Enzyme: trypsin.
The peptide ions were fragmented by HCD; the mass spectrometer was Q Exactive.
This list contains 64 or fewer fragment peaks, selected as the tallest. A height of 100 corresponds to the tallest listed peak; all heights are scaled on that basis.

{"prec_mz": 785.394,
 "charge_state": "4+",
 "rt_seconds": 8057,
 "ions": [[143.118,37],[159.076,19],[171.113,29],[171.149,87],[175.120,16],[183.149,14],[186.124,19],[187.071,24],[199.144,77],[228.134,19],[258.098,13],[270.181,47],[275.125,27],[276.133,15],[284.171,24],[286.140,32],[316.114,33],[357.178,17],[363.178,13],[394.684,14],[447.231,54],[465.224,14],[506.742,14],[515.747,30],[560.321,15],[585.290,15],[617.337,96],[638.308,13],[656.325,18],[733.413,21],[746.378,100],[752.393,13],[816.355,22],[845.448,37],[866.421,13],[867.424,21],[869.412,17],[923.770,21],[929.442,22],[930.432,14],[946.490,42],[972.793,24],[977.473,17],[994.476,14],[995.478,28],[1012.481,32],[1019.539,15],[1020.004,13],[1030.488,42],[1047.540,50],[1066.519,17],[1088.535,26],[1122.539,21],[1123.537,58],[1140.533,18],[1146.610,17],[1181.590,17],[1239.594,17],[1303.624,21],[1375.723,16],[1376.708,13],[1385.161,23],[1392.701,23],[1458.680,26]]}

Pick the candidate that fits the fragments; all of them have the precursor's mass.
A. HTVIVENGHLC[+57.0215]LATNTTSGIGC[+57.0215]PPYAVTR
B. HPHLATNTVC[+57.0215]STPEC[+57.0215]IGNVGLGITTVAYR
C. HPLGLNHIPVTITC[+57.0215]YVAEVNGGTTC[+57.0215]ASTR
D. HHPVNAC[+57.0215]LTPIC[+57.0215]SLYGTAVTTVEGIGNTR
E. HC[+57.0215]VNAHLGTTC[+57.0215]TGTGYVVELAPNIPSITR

Which one? D, HHPVNAC[+57.0215]LTPIC[+57.0215]SLYGTAVTTVEGIGNTR. b and y ions matched in the spectrum: 3 for A, 1 for B, 2 for C, 18 for D and 1 for E.

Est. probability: 0.99
Interpreted peaks:
y1: 175.120
y4: 447.231
y5: 560.321
y6: 617.337
y7: 746.378
y8: 845.448
y9: 946.490
y10: 1047.540
y11: 1146.610
y14: 1375.723
b2: 275.125
b5: 585.290
b6: 656.325
b7: 816.355
b8: 929.442
b8^2+: 465.224
b9: 1030.488
b9^2+: 515.747
b9-18: 1012.481
b9-18^2+: 506.742
AV-28 internal: 143.118
GT internal: 159.076
AV internal: 171.113
EG internal: 187.071
GIG internal: 228.134
VEG internal: 286.140
EGIG internal: 357.178